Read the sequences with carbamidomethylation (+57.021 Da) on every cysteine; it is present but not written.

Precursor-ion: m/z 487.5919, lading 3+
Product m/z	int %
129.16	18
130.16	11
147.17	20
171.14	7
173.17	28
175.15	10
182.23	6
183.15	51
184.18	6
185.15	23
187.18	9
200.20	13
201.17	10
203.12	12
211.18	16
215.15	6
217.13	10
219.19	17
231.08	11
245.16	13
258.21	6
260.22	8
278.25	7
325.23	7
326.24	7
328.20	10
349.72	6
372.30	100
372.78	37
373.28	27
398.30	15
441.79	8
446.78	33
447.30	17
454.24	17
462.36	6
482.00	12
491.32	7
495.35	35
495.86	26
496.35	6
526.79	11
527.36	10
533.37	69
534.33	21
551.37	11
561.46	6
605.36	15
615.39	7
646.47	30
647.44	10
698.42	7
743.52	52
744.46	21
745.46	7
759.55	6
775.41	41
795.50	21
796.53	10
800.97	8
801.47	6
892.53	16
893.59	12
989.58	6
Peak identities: y1-H2O at 129.16, y1 at 147.17, a2 at 200.20, b2-NH3 at 211.18, y2-H2O at 260.22, y2 at 278.25, b3-NH3 at 326.24, y6^2+ at 349.72, y7^2+ at 398.30, b8-H2O^2+ at 441.79, y8^2+ at 446.78, b4-H2O at 454.24, y4 at 462.36, precursor-H2O^3+ at 482.00, b9-H2O^2+ at 491.32, y9^2+ at 495.35, b10-H2O^2+ at 526.79, y5 at 561.46, y6 at 698.42, y7 at 795.50, y7 iso1 at 796.53, y8 at 892.53, y9 at 989.58
Putative peptide: QVDEPPPHVALMK 99%
Calculated monoisotopic mass: 1459.7493 Da; Mass error: +3.1 ppm; Matched intensity: 28%; Bond coverage: 8 of 12; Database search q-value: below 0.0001; Source protein: Threonine--tRNA ligase (thrS, A9A2B1); Position in protein: 196-208; Protein's organism: Nitrosopumilus maritimus; Precursor neutral mass: 1459.754 Da

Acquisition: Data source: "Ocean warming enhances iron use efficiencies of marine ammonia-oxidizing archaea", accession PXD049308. The analysed material came from Nitrosopumilus maritimus SCM1. Digestion was done with trypsin. The spectra were recorded on Orbitrap Fusion. Expect fragment mass errors of up to 0.5 m/z.